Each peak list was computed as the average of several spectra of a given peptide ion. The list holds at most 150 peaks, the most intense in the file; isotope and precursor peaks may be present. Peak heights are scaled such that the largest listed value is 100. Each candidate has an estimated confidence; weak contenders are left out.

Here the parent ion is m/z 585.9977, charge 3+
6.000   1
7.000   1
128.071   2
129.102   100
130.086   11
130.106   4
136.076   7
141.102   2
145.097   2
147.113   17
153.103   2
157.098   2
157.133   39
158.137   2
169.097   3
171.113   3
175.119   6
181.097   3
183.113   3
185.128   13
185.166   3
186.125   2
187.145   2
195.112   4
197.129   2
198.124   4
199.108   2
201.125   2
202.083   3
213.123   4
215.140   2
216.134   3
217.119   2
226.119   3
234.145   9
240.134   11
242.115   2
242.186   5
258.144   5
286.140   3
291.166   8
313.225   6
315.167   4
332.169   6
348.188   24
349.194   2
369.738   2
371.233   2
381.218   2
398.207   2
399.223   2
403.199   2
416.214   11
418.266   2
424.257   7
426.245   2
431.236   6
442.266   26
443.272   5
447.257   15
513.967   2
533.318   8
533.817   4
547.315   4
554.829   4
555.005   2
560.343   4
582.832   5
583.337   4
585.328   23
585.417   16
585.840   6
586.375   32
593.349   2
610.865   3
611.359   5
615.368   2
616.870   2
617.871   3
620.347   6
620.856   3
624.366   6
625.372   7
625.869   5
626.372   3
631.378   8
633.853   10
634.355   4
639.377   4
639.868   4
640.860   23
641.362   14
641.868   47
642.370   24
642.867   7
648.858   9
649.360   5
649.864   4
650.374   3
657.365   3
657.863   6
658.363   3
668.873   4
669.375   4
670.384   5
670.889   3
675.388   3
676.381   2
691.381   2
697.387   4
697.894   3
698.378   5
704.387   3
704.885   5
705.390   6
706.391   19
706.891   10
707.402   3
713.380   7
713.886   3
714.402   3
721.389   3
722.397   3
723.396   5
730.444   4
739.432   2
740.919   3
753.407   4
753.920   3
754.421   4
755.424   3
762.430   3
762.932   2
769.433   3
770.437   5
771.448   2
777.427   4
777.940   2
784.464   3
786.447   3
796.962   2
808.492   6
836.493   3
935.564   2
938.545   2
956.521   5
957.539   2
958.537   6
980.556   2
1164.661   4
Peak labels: 129.102 = y1-H2O | 130.086 = y1-NH3 | 130.106 = y1-H2O isotope | 147.113 = y1 | 157.133 = a2 | 158.137 = a2 isotope | 185.128 = b2 | 202.083 = int GGS | 213.123 = b4-NH3(2+) | 216.134 = y2-H2O | 217.119 = y2-NH3 | 234.145 = y2 | 291.166 = y3 | 313.225 = b3 | 348.188 = y4 | 349.194 = y4 isotope | 371.233 = int LKE | 424.257 = b4-H2O | 442.266 = b4 | 443.272 = b4 isotope | 547.315 = b10(2+) | 582.832 = b11(2+) | 583.337 = b11(2+) isotope | 639.377 = b12(2+) | 639.868 = b12(2+) isotope | 648.858 = y13-H2O(2+) | 649.360 = y13-H2O(2+) isotope | 649.864 = y13-H2O(2+) 2nd isotope | 650.374 = y13-H2O(2+) 3rd isotope | 657.863 = y13(2+) | 658.363 = y13(2+) isotope | 713.380 = y14-H2O(2+) | 713.886 = y14-H2O(2+) isotope | 753.407 = b15-NH3(2+) | 753.920 = b15-NH3(2+) isotope | 754.421 = b15-NH3(2+) 2nd isotope | 762.430 = y8 | 777.427 = y15-H2O(2+) | 777.940 = y15-H2O(2+) isotope | 786.447 = y15(2+) | 1164.661 = b11
What it could be:
1) ALKEPARPMVAIV(+31.99)GGSK (very high)
Molecular formula: C76H134N22O23S | Theoretical neutral mass: 1754.9713 Da | Explained intensity: 39% | Protein match: Phosphoglycerate kinase (pgk, P0A799) | Location: 177-193 | Species: Escherichia coli | Order taken from the database: A1-L2, P5-M9

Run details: Organism(s): Escherichia coli. Frag. method: HCD.